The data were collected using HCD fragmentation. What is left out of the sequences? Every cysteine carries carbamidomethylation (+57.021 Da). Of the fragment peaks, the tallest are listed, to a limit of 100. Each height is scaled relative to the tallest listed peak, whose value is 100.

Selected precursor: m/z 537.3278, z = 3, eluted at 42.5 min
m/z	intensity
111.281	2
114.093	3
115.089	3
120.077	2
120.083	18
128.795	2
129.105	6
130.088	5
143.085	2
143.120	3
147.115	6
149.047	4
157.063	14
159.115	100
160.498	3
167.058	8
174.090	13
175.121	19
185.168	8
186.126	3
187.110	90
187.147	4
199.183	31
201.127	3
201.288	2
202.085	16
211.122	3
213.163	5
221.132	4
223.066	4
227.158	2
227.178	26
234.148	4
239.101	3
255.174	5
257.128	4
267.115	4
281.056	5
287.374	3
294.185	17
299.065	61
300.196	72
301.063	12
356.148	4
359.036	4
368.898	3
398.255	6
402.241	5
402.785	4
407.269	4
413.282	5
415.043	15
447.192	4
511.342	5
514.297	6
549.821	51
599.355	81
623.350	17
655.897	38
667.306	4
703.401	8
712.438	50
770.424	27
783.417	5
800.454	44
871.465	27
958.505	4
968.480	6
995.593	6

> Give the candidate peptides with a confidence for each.
SVLLVAARPPGFQVR, very high, 99%

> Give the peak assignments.
  115.089 int(AA-CO)
  120.083 immonium F
  143.085 int(AA)
  159.115 a2
  175.121 y1
  185.168 int(VL-CO)
  187.110 b2
  199.183 int(LL-CO)
  213.163 int(VL)
  227.178 int(LL)
  300.196 b3
  398.255 int(VAAR)
  413.282 b4
  514.297 y9 2+
  549.821 y10 2+
  599.355 y11 2+
  655.897 y12 2+
  703.401 y6
  712.438 y13 2+
  783.417 y7-NH3
  800.454 y7

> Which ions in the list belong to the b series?
b2, b3 and b4.